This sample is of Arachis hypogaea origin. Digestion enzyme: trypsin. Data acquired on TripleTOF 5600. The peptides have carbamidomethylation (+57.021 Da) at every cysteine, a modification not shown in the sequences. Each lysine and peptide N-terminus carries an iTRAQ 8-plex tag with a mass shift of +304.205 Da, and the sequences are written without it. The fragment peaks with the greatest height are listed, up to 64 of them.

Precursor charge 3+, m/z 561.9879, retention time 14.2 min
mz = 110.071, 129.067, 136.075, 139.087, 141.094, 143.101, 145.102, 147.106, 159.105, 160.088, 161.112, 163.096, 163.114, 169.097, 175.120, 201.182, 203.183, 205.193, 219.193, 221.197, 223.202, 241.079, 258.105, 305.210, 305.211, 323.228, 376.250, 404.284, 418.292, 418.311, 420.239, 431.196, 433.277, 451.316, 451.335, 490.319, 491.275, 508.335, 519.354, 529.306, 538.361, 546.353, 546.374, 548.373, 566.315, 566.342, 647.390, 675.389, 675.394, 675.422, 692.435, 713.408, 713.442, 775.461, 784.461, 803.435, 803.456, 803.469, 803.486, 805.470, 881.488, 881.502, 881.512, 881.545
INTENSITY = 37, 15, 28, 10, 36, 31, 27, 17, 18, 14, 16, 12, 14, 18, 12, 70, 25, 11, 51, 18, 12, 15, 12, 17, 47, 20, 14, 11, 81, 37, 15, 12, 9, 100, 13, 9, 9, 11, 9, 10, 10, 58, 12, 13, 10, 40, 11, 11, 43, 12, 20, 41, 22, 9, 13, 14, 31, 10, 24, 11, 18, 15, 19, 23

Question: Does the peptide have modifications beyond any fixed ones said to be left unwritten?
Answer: The answer is no.

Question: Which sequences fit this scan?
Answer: LQEQPAFDK, 99%

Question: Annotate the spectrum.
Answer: [(305.211, "intact tag"), (418.292, "b1+"), (451.316, "y1+"), (546.353, "b2+"), (566.342, "y2+"), (647.390, "a3+"), (675.394, "b3+"), (713.408, "y3+"), (775.461, "a4+"), (803.456, "b4+"), (881.502, "y5+")]

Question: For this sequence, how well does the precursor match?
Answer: theoretical_mz=561.9890; error=-2.0 ppm.

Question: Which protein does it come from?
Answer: Translationally-controlled tumor protein homolog (DS421_19g652280, A0A6B9VAY7), residues 163 to 171; number of other genes with the same peptide: 4.

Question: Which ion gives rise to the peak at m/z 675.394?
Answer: Assignment for m/z 675.394: b3+, i.e. the first 3 residues (LQE), charge 1+.

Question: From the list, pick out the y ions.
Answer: y1, y2, y3 and y5.